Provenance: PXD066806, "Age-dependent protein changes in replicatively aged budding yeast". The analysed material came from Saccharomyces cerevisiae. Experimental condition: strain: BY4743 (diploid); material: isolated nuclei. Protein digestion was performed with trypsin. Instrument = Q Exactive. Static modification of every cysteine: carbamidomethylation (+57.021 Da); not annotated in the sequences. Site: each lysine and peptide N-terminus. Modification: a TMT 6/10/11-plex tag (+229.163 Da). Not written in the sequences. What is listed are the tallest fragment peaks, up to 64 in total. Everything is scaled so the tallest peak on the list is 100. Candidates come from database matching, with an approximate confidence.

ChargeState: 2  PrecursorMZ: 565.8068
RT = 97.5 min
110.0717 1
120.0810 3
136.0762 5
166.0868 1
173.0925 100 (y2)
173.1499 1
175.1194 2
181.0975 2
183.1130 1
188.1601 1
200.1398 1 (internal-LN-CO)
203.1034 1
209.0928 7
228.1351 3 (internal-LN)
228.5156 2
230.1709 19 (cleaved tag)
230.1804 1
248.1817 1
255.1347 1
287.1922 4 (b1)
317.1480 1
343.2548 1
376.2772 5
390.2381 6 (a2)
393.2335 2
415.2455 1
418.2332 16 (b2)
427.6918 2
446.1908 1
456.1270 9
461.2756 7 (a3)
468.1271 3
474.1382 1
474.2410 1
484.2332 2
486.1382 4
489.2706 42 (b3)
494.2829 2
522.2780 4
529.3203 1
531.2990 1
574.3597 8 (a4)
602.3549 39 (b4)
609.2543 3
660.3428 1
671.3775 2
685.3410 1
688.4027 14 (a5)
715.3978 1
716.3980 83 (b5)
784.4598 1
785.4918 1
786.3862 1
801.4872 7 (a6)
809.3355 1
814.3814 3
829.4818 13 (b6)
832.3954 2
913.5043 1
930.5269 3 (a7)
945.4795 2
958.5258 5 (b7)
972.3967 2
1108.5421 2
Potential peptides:
* GMALNLEPG [near certain]
Chemical formula: C46[13C]4H84N11[15N]O15S; Calculated mass: 1129.6004 Da; Bond coverage: 7 of 8; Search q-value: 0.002; Organism: Saccharomyces cerevisiae; Precursor neutral mass: 1129.599 Da; Residues the ladder does not order: P8-G9